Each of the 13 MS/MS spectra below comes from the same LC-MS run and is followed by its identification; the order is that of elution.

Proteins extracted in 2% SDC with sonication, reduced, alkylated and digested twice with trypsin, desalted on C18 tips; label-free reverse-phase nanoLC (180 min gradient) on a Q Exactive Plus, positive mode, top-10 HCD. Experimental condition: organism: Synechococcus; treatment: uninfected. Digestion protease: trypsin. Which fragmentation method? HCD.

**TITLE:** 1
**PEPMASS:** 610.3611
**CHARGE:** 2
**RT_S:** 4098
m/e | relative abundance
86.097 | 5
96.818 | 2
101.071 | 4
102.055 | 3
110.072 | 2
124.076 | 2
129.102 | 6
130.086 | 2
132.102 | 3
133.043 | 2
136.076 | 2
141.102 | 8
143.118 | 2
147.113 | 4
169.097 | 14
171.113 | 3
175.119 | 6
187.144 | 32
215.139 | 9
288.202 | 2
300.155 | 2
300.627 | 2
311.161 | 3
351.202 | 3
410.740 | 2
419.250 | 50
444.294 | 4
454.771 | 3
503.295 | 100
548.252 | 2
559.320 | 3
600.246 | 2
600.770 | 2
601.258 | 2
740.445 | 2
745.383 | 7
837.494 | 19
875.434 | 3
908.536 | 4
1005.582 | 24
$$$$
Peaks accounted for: 147.11 is y1, 740.45 is y7, 837.49 is y8, 419.25 is y8^2, 908.54 is y9, 454.77 is y9^2, 1005.58 is y10, 503.30 is y10^2, 215.14 is b2, 129.10 is y1-H2O, 130.09 is y1-NH3, 410.74 is y8-NH3^2, 559.32 is b6-H2O, 187.14 is a2, 141.10 is internal-PA-CO, 169.10 is internal-PA, 86.10 is Imm-L/I
Peptide call: TIPAPPRPTAAK - probable
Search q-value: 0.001
Neutral mass: 1218.708 Da
Order not fixed by the main ion series: T1-I2, P6-A11

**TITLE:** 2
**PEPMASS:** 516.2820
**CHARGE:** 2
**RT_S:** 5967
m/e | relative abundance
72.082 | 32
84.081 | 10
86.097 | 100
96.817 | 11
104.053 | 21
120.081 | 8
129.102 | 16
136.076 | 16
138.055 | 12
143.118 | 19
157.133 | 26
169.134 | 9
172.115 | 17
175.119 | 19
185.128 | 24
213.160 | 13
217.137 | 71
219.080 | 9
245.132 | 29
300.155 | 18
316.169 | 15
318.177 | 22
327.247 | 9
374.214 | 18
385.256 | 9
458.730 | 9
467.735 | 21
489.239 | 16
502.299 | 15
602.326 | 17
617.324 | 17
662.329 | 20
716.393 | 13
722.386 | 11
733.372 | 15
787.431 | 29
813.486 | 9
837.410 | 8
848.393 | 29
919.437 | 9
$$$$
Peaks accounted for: 175.12 is y1, 385.26 is y3, 813.49 is y7, 219.08 is b2, 72.08 is Imm-V, 86.10 is Imm-L/I, 104.05 is Imm-M
Peptide call: AM[Oxidation]TVLDPIR - probable
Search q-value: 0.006
Neutral mass: 1030.549 Da
Order not fixed by the main ion series: A1-M2, T3-D6, P7-I8
Apparently also in the isolation window: LADMLDGAAR, charge 2, m/z 516.76; its peaks: 185.13 is b2, 300.16 is b3, 374.21 is y4, 489.24 is y5, 602.33 is y6, 848.39 is y8

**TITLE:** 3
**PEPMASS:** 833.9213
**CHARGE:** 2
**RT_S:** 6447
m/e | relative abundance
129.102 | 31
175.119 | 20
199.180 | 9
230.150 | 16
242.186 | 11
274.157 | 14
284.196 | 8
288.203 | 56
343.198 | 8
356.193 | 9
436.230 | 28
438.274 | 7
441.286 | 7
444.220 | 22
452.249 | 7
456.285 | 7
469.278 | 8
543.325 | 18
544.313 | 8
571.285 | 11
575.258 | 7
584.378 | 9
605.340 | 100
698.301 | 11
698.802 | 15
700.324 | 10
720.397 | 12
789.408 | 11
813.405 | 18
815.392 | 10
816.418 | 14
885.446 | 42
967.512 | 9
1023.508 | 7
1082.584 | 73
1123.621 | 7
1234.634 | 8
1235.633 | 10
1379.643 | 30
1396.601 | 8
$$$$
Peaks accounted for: 175.12 is y1, 288.20 is y2, 967.51 is y9, 571.29 is b5, 700.32 is b6, 1379.64 is b13
Peptide call: LERGDEPGLPEADIR - probable
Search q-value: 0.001
Neutral mass: 1665.828 Da
Order not fixed by the main ion series: L1-D5, P7-D13
Apparently also in the isolation window: LIGATKPLEAEPGTIR, charge 2, m/z 833.48; its peaks: 284.20 is b3, 456.29 is b5, 543.33 is y5, 584.38 is b6, 1082.58 is y10

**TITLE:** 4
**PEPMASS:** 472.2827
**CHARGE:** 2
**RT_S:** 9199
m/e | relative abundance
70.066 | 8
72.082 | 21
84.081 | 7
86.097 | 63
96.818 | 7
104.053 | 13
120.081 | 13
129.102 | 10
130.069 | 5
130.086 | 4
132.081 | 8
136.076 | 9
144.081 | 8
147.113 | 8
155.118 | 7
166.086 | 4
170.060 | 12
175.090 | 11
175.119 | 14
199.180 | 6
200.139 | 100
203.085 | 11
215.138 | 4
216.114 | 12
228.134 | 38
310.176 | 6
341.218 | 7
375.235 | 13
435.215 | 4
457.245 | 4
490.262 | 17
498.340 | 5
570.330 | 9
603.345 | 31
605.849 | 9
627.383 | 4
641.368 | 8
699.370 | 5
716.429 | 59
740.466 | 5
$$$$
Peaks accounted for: 175.12 is y1, 375.24 is y3, 490.26 is y4, 603.35 is y5, 716.43 is y6, 228.13 is b2, 341.22 is b3, 200.14 is a2, 86.10 is Imm-L/I
Peptide call: INLLDSLR - secure
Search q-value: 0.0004
Neutral mass: 942.551 Da
Order not fixed by the main ion series: I1-N2, S6-L7

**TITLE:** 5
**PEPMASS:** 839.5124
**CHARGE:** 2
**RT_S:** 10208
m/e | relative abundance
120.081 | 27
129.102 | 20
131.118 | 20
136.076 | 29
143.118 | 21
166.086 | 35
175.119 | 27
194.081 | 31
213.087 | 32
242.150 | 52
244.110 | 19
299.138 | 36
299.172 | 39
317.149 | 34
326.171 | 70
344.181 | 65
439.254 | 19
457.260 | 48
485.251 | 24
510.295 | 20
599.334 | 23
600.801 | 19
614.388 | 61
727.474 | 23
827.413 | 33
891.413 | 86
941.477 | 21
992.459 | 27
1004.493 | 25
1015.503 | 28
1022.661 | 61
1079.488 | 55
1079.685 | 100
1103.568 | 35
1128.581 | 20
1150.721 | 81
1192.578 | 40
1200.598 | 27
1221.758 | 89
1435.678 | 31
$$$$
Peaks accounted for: 614.39 is y5, 727.47 is y6, 1022.66 is y9, 1079.69 is y10, 1150.72 is y11, 1221.76 is y12, 344.18 is b3, 599.33 is b6, 129.10 is y1-H2O, 213.09 is b2-H2O, 326.17 is b3-H2O, 439.25 is b4-H2O, 510.30 is b5-H2O
Peptide call: ETLIAAGPVVLPELKK - probable
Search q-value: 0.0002
Neutral mass: 1677.010 Da
Order not fixed by the main ion series: E1-L3, P8-V10, P12-K16

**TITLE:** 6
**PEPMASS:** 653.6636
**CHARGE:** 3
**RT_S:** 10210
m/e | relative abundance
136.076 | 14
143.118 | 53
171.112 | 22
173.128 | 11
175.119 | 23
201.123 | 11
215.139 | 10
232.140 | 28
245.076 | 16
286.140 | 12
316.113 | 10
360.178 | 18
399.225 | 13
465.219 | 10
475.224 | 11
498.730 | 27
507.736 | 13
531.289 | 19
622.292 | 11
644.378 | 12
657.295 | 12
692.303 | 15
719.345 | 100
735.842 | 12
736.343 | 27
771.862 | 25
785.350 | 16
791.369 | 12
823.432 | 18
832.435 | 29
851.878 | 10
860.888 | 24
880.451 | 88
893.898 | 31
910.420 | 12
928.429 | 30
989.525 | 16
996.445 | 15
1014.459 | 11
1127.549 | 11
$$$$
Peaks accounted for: 175.12 is y1, 475.22 is y5, 622.29 is y6, 719.35 is y7, 360.18 is y7^2, 832.44 is y8, 657.30 is b6, 785.35 is b7, 1014.46 is b9, 507.74 is b9^2, 1127.55 is b10, 996.45 is b9-H2O, 498.73 is b9-H2O^2
Peptide call: HLDGSFQQTLLPFGGGER - probable
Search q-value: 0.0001
Neutral mass: 1957.969 Da
Order not fixed by the main ion series: H1-F6, Q8-T9, G14-E17
Apparently also in the isolation window: AVDEAGADWIHVDVMDGR, charge 3, m/z 652.64; its peaks: 171.11 is b2, 232.14 is y2, 286.14 is b3, 692.30 is y6, 791.37 is y7, 928.43 is y8

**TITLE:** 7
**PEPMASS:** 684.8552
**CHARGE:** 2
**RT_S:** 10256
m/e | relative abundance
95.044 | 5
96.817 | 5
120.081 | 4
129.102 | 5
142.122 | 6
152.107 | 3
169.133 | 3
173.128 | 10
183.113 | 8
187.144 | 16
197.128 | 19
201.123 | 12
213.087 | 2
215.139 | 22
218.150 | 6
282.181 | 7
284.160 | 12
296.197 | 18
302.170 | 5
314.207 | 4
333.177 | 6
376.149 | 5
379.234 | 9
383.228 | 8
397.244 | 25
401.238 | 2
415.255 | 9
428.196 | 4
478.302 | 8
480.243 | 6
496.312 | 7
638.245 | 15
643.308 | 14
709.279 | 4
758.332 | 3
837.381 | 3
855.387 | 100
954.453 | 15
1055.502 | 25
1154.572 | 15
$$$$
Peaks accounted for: 218.15 is y2, 333.18 is y3, 480.24 is y4, 643.31 is y5, 758.33 is y6, 855.39 is y7, 428.20 is y7^2, 954.45 is y8, 1055.50 is y9, 1154.57 is y10, 215.14 is b2, 314.21 is b3, 415.26 is b4, 129.10 is y1-H2O, 201.12 is y2-NH3, 837.38 is y7-H2O, 197.13 is b2-H2O, 296.20 is b3-H2O, 397.24 is b4-H2O, 496.31 is b5-H2O, 187.14 is a2, 213.09 is internal-PD, 284.16 is internal-TVT-H2O, 302.17 is internal-TVT, 376.15 is internal-PDY, 401.24 is internal-TVTV, 638.25 is internal-PDYFD, 709.28 is internal-PDYFDA, 120.08 is Imm-F
Peptide call: LTVTVPDYFDAK - secure
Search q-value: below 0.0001
Neutral mass: 1367.696 Da
Order not fixed by the main ion series: L1-T2, A11-K12

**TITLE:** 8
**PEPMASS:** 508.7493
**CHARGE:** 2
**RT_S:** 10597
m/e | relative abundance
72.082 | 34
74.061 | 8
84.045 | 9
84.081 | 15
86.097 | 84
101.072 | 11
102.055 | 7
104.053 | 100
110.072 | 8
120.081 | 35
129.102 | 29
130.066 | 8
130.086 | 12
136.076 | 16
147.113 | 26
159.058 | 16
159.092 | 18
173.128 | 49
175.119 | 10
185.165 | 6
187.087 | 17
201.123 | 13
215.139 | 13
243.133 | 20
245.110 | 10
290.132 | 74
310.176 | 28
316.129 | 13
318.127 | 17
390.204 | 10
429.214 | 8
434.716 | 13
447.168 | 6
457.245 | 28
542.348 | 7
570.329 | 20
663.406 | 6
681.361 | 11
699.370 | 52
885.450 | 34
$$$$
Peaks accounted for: 147.11 is y1, 310.18 is y2, 457.25 is y3, 570.33 is y4, 699.37 is y5, 885.45 is y6, 318.13 is b2, 447.17 is b3, 129.10 is y1-H2O, 130.09 is y1-NH3, 681.36 is y5-H2O, 434.72 is y6-NH3^2, 290.13 is a2, 215.14 is internal-EI-CO, 243.13 is internal-EI, 316.13 is internal-WE, 390.20 is internal-EIF, 429.21 is internal-WEI, 84.05 is Imm-E-H2O, 84.08 is Imm-K-NH3, 86.10 is Imm-L/I, 102.06 is Imm-E, 104.05 is Imm-M, 120.08 is Imm-F, 136.08 is Imm-Y, 159.09 is Imm-W
Peptide call: MWEIFYK - secure
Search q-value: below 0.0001
Neutral mass: 1015.484 Da
Order not fixed by the main ion series: none

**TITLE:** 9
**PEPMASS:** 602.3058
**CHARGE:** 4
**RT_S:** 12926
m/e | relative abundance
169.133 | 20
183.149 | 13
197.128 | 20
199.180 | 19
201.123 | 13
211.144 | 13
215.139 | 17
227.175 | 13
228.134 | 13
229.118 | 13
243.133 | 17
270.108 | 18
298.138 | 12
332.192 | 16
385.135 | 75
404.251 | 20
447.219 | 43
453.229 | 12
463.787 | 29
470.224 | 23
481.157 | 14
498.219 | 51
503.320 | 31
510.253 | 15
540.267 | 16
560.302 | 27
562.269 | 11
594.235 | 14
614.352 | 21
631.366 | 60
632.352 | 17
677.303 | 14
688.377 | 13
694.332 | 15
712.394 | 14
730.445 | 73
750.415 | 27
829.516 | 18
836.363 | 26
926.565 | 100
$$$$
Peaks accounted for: 404.25 is y4, 503.32 is y5, 631.37 is y6, 730.45 is y7, 829.52 is y8, 926.57 is y9, 463.79 is y9^2, 712.39 is y14^2, 243.13 is b2, 836.36 is b7, 614.35 is y6-NH3, 453.23 is b4-H2O, 540.27 is b5-H2O, 215.14 is a2, 169.13 is internal-PV-CO, 183.15 is internal-IP-CO, 197.13 is internal-PV, 199.18 is internal-LL-CO, 201.12 is internal-LD-CO, 211.14 is internal-IP, 227.18 is internal-LL, 228.13 is internal-VQ, 229.12 is internal-LD, 270.11 is internal-PGD, 385.14 is internal-PGDD, 481.16 is internal-DSYD, 498.22 is internal-PGDDI
Peptide call: ELLDSYDFPGDDIPVVQVSGLK - probable
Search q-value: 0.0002
Neutral mass: 2405.194 Da
Order not fixed by the main ion series: E1-L2, L3-D7, P9-I13, S19-K22

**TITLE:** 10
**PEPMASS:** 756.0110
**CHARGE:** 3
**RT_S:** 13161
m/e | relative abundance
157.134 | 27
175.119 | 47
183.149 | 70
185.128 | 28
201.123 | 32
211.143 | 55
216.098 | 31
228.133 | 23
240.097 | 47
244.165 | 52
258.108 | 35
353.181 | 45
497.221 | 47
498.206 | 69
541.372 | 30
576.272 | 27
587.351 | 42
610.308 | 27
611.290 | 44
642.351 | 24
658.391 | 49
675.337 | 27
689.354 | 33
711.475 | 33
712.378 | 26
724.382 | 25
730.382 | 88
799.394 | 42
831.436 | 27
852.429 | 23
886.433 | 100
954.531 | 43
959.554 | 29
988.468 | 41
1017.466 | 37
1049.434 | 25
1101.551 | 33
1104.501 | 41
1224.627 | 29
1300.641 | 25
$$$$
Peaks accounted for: 244.17 is y2, 712.38 is y6, 799.39 is y7, 886.43 is y8, 1017.47 is y9, 1104.50 is y10, 258.11 is b3, 1049.43 is b10, 240.10 is b3-H2O
Peptide call: AADGDVDLYELSMSSSFSFPK - probable
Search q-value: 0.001
Neutral mass: 2265.011 Da
Order not fixed by the main ion series: A1-D3, G4-E10, S16-F19, P20-K21

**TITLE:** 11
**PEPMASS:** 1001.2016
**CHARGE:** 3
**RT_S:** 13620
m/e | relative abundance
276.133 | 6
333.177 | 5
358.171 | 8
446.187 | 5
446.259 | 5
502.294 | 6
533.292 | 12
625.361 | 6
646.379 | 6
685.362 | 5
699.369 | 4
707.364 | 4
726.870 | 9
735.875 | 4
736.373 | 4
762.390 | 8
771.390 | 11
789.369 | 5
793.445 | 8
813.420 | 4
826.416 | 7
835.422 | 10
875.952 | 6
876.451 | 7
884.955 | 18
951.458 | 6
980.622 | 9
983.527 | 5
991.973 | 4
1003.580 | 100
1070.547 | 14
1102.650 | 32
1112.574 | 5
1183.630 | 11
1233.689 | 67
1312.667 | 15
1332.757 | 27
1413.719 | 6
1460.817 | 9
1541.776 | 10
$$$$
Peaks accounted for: 333.18 is y3, 446.26 is y4, 533.29 is y5, 646.38 is y6, 793.45 is y7, 1003.58 is y9, 502.29 is y9^2, 1102.65 is y10, 1233.69 is y11, 1332.76 is y12, 1460.82 is y13, 446.19 is b5, 789.37 is b9, 1070.55 is b12, 1183.63 is b13, 1312.67 is b14, 1413.72 is b15, 707.36 is b15^2, 735.88 is b16^2, 1541.78 is b17, 771.39 is b17^2, 835.42 is b18^2, 884.96 is b19^2, 726.87 is b16-H2O^2, 762.39 is b17-H2O^2, 826.42 is b18-H2O^2, 875.95 is b19-H2O^2, 876.45 is b19-NH3^2, 358.17 is internal-TGAQ, 736.37 is b16^2 iso1
Peptide call: GDTATGGTKPAILETGAQVMVPLFLSIGEK - secure
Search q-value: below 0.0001
Neutral mass: 3000.583 Da
Order not fixed by the main ion series: G1-T5, G6-K9, P10-I12, P22-L23, G28-K30

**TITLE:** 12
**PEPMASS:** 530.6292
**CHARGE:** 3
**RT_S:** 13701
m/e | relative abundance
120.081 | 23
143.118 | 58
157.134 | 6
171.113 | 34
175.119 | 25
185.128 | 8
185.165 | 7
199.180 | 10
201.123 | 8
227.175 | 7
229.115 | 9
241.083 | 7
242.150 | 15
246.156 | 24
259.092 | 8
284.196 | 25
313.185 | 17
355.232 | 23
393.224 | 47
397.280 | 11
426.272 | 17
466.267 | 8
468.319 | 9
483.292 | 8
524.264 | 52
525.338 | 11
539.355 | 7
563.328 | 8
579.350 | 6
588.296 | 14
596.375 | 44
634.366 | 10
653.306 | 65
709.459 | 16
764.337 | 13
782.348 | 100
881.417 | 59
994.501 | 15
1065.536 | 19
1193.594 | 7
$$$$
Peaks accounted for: 175.12 is y1, 246.16 is y2, 393.22 is y3, 524.26 is y4, 653.31 is y5, 782.35 is y6, 881.42 is y7, 994.50 is y8, 1065.54 is y9, 1193.59 is y10, 171.11 is b2, 284.20 is b3, 397.28 is b4, 525.34 is b5, 596.38 is b6, 709.46 is b7, 764.34 is y6-H2O, 588.30 is y10-H2O^2, 579.35 is b6-NH3, 143.12 is a2, 157.13 is internal-AL-CO, 185.13 is internal-AL, 199.18 is internal-IL-CO, 227.18 is internal-IL, 241.08 is internal-EE-H2O, 242.15 is internal-LQ, 259.09 is internal-EE, 313.19 is internal-LQA, 355.23 is internal-ILQ, 426.27 is internal-ILQA, 120.08 is Imm-F
Peptide call: AVILQALVEEMFAR - secure
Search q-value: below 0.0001
Neutral mass: 1588.866 Da
Order not fixed by the main ion series: A1-V2

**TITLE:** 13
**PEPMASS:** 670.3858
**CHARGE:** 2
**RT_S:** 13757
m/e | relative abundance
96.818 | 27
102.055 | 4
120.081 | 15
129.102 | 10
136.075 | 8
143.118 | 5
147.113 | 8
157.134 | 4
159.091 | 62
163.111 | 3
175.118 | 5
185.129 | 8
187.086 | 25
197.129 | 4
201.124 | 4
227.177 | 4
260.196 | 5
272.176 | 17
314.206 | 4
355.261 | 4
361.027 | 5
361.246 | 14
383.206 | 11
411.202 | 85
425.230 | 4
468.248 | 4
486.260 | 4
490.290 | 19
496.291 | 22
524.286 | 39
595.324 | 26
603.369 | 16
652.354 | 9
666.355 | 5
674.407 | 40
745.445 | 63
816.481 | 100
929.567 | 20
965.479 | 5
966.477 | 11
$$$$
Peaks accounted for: 147.11 is y1, 260.20 is y2, 361.25 is y3, 490.29 is y4, 603.37 is y5, 674.41 is y6, 745.45 is y7, 816.48 is y8, 929.57 is y9, 411.20 is b3, 524.29 is b4, 595.32 is b5, 666.36 is b6, 129.10 is y1-H2O, 197.13 is a2, 383.21 is a3, 496.29 is a4, 157.13 is internal-IA-CO, 185.13 is internal-IA, 102.06 is Imm-E, 159.09 is Imm-W
Peptide call: [Gln->pyro-Glu]-QLWIAAAIETLK - secure
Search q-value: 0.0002
Neutral mass: 1338.757 Da
Order not fixed by the main ion series: Q1-W3